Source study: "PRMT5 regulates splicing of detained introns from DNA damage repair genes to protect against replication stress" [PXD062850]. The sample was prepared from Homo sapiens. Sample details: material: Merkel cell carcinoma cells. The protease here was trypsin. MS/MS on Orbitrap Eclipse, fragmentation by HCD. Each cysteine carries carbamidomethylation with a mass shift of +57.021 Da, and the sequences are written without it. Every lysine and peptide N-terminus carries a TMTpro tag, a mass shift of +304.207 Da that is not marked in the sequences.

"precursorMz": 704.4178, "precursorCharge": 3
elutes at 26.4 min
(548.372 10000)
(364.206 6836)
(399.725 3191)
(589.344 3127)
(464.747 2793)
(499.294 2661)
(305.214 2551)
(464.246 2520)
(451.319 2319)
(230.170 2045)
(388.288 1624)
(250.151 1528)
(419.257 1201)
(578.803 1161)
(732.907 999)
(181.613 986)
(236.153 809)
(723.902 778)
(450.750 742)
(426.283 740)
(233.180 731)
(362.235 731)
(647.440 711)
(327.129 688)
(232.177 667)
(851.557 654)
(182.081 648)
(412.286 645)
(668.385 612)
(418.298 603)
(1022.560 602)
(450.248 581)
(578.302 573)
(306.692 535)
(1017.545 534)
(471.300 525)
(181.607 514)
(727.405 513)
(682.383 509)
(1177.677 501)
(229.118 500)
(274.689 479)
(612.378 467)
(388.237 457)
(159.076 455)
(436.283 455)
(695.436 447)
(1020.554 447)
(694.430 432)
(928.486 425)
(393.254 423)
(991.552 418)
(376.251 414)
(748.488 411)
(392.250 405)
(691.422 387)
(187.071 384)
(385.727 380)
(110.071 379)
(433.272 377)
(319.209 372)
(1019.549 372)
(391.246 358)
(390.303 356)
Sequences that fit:
#1 NKPNDWTVPK | 99%
Chemical formula: C78[13C]21H158N18[15N]6O25
Precursor error: -1.9 ppm
Explained intensity: 36%
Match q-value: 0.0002
Protein match: D-glucuronyl C5-epimerase (GLCE, O94923)
Organism: Homo sapiens
Measured neutral mass: 2110.232 Da
Order taken from the database: P3-D5
Peak labels: 548.372 y2 | 589.344 b5++ | 305.214 whole tag | 451.319 y1 | 419.257 b1 | 732.907 b7++ | 723.902 b7-H2O++ | 426.283 b2++ | 647.440 y3 | 327.129 int. PND | 851.557 b2 | 682.383 b6++ | 1177.677 b5 | 274.689 y2++ | 748.488 y4